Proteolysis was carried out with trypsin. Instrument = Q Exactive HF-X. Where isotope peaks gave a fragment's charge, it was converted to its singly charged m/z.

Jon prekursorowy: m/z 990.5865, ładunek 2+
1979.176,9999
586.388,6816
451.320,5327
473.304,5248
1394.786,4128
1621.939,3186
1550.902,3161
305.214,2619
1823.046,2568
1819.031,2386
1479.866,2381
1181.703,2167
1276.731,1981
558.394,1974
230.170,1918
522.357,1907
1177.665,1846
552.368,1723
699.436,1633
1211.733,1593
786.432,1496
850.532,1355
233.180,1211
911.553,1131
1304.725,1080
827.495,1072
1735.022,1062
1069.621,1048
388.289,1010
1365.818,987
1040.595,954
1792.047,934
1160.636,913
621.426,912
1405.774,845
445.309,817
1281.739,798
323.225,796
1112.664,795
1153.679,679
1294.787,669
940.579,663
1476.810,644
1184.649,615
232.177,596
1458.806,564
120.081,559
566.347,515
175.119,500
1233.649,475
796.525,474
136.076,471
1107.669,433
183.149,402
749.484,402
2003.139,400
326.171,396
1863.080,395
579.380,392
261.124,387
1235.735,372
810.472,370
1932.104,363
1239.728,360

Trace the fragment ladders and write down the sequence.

The precursor has m/z 990.5865 and charge 2+, which gives a neutral mass of 1979.158 Da.

y ladder (C-terminus first), start = water + proton (19.018):
y1 451.320: +432.302 = K(+304.21)
y2 552.368: +101.048 = T
y3 699.436: +147.068 = F
y4 827.495: +128.059 = Q
y5 940.579: +113.084 = L/I
y6 1069.621: +129.042 = E
y7 1184.649: +115.028 = D
y9 1394.786: +210.137 = a gap (could be L/I + P, in either order)
Delta mass, final y ion to intact peptide (MH+): 585.38 = a stretch that the mass alone does not identify

b series from the N-terminal end, starting value H+ (1.007):
b2 473.304: +472.297 = a gap (could be A + P, after taking off the terminal +304.21, in either order)
b3 586.388: +113.084 = L/I
b5 796.525: +210.137 = a gap (could be L/I + P, in either order)
b6 911.553: +115.028 = D
b7 1040.595: +129.042 = E
b8 1153.679: +113.084 = L/I
b9 1281.739: +128.060 = Q
Delta (MH+ - H2O - last b): 680.42 = a stretch that the mass alone does not identify

Putting the steps together: {472.297}L{210.137}DELQFTK[+304.2071]. This is not a full sequence. L stands for leucine or isoleucine, which have the same mass.

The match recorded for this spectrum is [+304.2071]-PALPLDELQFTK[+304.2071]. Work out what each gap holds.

472.297 = [+304.2071]-PA (calculated 472.297)
210.137 = PL (calculated 210.137)
The whole peptide comes to 1979.159 Da, against 1979.158 measured.

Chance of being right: 99%
Matched peaks: 120.081: Imm-F, 305.214: tag ion, 326.171: internal-PLD, 445.309: a2, 451.320: y1, 473.304: b2, 552.368: y2, 558.394: a3, 586.388: b3, 699.436: y3, 796.525: b5, 810.472: y4-17, 827.495: y4, 911.553: b6, 940.579: y5, 1040.595: b7, 1069.621: y6, 1153.679: b8, 1184.649: y7, 1281.739: b9, 1394.786: y9